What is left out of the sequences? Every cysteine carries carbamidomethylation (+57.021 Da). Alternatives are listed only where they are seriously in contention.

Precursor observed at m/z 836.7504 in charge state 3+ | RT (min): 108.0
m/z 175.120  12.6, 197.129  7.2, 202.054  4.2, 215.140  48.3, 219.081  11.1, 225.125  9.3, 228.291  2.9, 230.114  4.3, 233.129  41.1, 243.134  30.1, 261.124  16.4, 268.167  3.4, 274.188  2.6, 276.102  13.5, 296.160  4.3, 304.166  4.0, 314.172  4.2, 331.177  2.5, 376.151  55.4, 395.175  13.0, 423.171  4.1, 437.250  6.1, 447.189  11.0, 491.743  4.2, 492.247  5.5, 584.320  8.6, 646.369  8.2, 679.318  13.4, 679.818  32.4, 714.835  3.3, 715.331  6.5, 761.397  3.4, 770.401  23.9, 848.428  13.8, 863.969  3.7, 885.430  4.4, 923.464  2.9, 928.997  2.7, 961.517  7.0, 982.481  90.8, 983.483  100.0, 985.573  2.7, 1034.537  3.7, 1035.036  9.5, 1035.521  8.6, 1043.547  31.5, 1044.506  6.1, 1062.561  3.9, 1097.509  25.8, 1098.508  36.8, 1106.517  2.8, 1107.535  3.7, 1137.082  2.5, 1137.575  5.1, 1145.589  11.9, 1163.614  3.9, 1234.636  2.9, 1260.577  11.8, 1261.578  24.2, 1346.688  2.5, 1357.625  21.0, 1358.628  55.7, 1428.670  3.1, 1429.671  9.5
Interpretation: AM[+15.9949]GFPFDRPAPAATTLSDFLRPN
How sure: 99%
Formula: C113H170N30O33S
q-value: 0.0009
Peptide ends: one end was not made by the enzyme
Order taken from the database: A1-M2, P5-D7, R8-A10, P11-A13, F19-R21, P22-N23
Peak annotations:
b2	219.081
y2	230.114
b3	276.102
a4	395.175
b4	423.171
y5	646.369
b14-NH3²⁺	715.331
y6	761.397
y7	848.428
y16²⁺	863.969
y8	961.517
y19-H2O²⁺	1034.537
y19-NH3²⁺	1035.036
y19²⁺	1043.547
y9	1062.561
b10	1106.517
y21-NH3²⁺	1137.082
y21-NH3²⁺ iso1	1137.575
y21²⁺	1145.589
y10	1163.614
b14-H2O	1428.670
b14-NH3	1429.671

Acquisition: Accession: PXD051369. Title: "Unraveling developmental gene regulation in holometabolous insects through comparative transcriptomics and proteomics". Organism of origin: Bombyx mori. Conditions of this sample: material: whole animal; time: pupa, day 3 post-pupation; stage: pupa. Enzymatic digestion was performed using trypsin. Fragment spectra were generated by HCD and measured on Orbitrap Exploris 480.